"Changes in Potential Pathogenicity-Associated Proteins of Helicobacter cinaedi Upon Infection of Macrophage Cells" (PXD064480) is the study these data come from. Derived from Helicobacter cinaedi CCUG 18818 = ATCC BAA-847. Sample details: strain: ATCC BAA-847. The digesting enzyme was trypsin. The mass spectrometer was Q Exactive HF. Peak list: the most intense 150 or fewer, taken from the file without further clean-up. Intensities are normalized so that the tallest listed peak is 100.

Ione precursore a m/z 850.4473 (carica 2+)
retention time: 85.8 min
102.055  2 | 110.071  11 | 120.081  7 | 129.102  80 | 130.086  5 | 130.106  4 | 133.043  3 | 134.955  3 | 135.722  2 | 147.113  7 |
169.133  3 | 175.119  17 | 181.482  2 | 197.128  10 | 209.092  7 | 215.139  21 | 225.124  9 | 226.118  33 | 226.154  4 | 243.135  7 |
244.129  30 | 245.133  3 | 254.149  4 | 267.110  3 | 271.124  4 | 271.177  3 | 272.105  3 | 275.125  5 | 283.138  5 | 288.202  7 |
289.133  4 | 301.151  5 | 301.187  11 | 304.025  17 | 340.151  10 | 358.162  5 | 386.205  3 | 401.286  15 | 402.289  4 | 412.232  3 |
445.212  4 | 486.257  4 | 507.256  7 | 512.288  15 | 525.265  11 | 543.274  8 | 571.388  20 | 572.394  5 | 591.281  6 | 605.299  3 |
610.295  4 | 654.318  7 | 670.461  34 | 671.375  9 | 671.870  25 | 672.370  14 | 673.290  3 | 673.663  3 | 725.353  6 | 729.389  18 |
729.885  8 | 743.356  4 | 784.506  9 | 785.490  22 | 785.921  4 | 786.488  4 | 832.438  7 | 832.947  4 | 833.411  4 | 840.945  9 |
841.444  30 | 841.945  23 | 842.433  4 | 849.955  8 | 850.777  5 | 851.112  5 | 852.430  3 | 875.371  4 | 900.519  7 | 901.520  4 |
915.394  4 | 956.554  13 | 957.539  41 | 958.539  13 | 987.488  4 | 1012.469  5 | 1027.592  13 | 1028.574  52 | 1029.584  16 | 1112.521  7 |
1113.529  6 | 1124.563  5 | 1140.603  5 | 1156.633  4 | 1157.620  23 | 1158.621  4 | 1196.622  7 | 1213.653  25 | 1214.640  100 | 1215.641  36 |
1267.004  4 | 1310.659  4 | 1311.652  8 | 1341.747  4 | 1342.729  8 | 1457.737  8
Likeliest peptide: ELDKGEAGDN[Deamidated]VGILLR [99%]
Chemical formula: C72H122N20O27
Calculated mass: 1698.8788 Da
From protein: Elongation factor Tu (tuf, A0AAI8QHM7)
Residues: 270-285
Neutral mass: 1698.880 Da
Annotated peaks: 102.055 -> a1; 175.119 -> y1; 215.139 -> a2; 225.124 -> b2-18; 243.135 -> b2; 244.129 -> int(DK); 245.133 -> int(DK) 13C; 271.177 -> y2-17; 288.202 -> y2; 301.151 -> int(DKG); 340.151 -> b3-18; 358.162 -> b3; 386.205 -> int(KGEA); 401.286 -> y3; 402.289 -> y3 13C; 486.257 -> b4; 525.265 -> b5-18; 543.274 -> b5; 571.388 -> y5; 572.394 -> y5 13C; 654.318 -> b6-18; 670.461 -> y6; 671.870 -> y13^2; 672.370 -> y13^2 13C; 725.353 -> b7-18; 729.389 -> y14^2; 729.885 -> y14^2 13C; 743.356 -> b7; 785.490 -> y7; 785.921 -> y15^2; 786.488 -> y7 13C; 841.444 -> precursor-18^2; 841.945 -> precursor-18^2 13C; 900.519 -> y8; 901.520 -> y8 13C; 915.394 -> b9; 957.539 -> y9; 958.539 -> y9 13C; 1028.574 -> y10; 1029.584 -> y10 13C; 1140.603 -> y11-17; 1157.620 -> y11; 1158.621 -> y11 13C; 1196.622 -> y12-18; 1214.640 -> y12; 1215.641 -> y12 13C; 1342.729 -> y13; 1457.737 -> y14